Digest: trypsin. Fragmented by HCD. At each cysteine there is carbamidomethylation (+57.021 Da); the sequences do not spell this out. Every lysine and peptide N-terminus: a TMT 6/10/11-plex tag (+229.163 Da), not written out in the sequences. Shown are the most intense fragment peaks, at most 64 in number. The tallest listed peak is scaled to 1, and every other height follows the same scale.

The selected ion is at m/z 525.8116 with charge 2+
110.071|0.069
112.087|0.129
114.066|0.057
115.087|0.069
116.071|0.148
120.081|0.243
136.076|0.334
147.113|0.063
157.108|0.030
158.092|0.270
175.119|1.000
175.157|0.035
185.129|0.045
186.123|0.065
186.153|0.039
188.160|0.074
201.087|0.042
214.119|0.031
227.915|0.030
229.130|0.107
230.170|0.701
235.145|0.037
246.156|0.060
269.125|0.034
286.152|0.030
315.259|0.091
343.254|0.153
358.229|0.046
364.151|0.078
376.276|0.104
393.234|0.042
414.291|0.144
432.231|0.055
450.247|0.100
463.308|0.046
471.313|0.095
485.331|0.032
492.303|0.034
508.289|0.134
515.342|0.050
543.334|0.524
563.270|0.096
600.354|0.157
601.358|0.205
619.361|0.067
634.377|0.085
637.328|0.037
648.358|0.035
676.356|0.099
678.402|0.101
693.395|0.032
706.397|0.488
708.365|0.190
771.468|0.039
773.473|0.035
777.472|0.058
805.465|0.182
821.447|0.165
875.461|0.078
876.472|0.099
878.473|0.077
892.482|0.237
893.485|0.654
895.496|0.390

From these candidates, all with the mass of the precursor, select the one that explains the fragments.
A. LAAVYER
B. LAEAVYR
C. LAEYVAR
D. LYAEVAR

C

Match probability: 0.99
Ions assigned:
112.09 imm(R-NH3)
136.08 imm(Y)
157.11 y1-H2O
158.09 y1-NH3
175.12 y1
201.09 int AE
229.13 y2-NH3
230.17 whole tag
246.16 y2
315.26 a1
343.25 b1
364.15 int AEY
414.29 b2
508.29 y4
515.34 a3
543.33 b3
637.33 y5
678.40 a4
706.40 b4
708.37 y6
777.47 a5
805.47 b5